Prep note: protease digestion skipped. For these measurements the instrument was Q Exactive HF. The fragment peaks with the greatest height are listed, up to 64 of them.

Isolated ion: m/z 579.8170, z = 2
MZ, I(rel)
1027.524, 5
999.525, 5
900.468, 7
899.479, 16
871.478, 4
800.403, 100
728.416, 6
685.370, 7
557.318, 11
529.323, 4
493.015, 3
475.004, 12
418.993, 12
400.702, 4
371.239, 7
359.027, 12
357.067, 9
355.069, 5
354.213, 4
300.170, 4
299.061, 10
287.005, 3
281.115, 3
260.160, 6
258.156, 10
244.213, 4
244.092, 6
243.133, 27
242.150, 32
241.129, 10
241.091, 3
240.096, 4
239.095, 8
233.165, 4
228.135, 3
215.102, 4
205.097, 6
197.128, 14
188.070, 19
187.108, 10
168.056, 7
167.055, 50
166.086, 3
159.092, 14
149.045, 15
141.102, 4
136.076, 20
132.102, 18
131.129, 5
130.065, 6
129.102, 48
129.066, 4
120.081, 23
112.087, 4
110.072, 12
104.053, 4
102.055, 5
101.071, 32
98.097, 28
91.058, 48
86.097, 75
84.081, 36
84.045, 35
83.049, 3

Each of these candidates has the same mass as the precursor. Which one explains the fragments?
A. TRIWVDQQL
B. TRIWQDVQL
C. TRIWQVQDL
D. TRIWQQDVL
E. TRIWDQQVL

Which one? B, TRIWQDVQL. Per candidate, the matched b and y ions number 7 for A, 10 for B, 6 for C, 6 for D and 7 for E.

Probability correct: 0.99
Interpreted peaks: 84.045 is Q-NH3 immonium | 86.097 is L/I immonium | 101.071 is Q immonium | 112.087 is R-NH3 immonium | 132.102 is y1 | 159.092 is W immonium | 241.129 is b2-NH3 | 242.150 is y2-H2O | 243.133 is y2-NH3 | 258.156 is b2 | 260.160 is y2 | 354.213 is b3-NH3 | 371.239 is b3 | 400.702 is b6^2+ | 529.323 is a4 | 557.318 is b4 | 685.370 is b5 | 800.403 is b6 | 871.478 is a7 | 899.479 is b7 | 1027.524 is b8